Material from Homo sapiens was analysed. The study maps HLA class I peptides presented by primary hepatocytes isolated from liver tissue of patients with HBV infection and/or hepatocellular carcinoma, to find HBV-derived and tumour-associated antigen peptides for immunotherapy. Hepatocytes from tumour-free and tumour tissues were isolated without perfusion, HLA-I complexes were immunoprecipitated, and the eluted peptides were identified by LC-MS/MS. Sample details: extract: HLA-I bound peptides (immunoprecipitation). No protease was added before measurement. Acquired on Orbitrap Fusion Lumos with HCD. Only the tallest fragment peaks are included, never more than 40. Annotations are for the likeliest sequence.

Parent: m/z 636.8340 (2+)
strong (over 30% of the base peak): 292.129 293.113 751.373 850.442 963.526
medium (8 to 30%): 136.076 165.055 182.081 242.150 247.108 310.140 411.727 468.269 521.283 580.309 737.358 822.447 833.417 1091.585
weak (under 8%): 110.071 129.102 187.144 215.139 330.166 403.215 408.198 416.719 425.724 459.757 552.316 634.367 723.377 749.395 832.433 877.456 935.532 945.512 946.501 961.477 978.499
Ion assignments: 110.071 = Imm-H, 136.076 = Imm-Y, 182.081 = y1, 187.144 = a2, 215.139 = b2, 242.150 = int LQ, 292.129 = y2-18, 293.113 = y2-17, 310.140 = y2, 330.166 = b3, 408.198 = int HGNV, 416.719 = b8-18^2, 425.724 = b8^2, 552.316 = a5, 580.309 = b5, 723.377 = a7, 751.373 = b7, 822.447 = a8, 832.433 = b8-18, 833.417 = b8-17, 850.442 = b8, 935.532 = a9, 945.512 = b9-18, 946.501 = b9-17, 963.526 = b9, 1091.585 = b10
Best hit: LTDIHGNVLQY
Confidence: 99%
Modifications: none; Theoretical neutral mass: 1271.6510 Da; Mass error: +1.9 ppm; Intensity explained: 80%; Backbone bonds with an ion: 7 of 10; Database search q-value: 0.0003; Organism: Homo sapiens; Precursor neutral mass: 1271.653 Da